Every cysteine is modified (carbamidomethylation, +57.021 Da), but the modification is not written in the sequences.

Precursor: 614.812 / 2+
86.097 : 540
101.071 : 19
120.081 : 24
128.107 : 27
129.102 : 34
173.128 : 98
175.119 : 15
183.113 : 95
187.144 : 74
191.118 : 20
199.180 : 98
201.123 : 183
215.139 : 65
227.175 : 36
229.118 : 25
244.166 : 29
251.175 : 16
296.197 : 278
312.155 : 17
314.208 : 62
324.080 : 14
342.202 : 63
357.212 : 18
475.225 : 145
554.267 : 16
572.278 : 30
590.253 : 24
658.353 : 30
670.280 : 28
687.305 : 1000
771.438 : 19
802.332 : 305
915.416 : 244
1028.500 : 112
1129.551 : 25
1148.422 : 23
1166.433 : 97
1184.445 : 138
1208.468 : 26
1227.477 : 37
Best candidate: VTIIDPDANRD
Probability correct: 99%
PTMs: none | Molecular formula: C51H85N15O20 | Theoretical neutral mass: 1227.6095 Da | Intensity explained: 85% | Source protein: Putative Surface associated S-layer protein (NCAV_0187, A0A2K5AP30) | Residues: 1020-1030 | Observed mass: 1227.609 Da | Specificity: one end was not made by the enzyme | Order not shown by the fragments: A8-D11
Marked peaks: 86.097 = imm. L/I | 173.128 = a2 | 183.113 = b2-H2O | 187.144 = int(TI-CO) | 199.180 = int(II-CO) | 201.123 = b2 | 215.139 = int(TI) | 227.175 = int(II) | 229.118 = int(ID) | 296.197 = b3-H2O | 314.208 = b3 | 342.202 = int(IID) | 475.225 = y4 | 554.267 = int(PDANR) | 590.253 = y5 | 670.280 = y6-NH3 | 687.305 = y6 | 802.332 = y7 | 915.416 = y8 | 1028.500 = y9 | 1129.551 = y10

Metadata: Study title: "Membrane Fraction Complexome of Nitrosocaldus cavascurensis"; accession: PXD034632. Origin (species): Candidatus Nitrosocaldus cavascurensis. The sample: material: cell membrane fraction; medium: freshwater medium with 1 mM ammonium chloride and 1 mM pyruvate; setting: bioreactor batch culture at 68 °C, pH 7.0; extract: n-dodecyl-beta-D-maltoside solubilized membrane proteins, blue-native PAGE gel bands. Proteolysis: trypsin. The experiment used Q Exactive HF as its mass spectrometer. Multiply charged fragments may be listed at their singly charged m/z, since the data were charge-deconvoluted.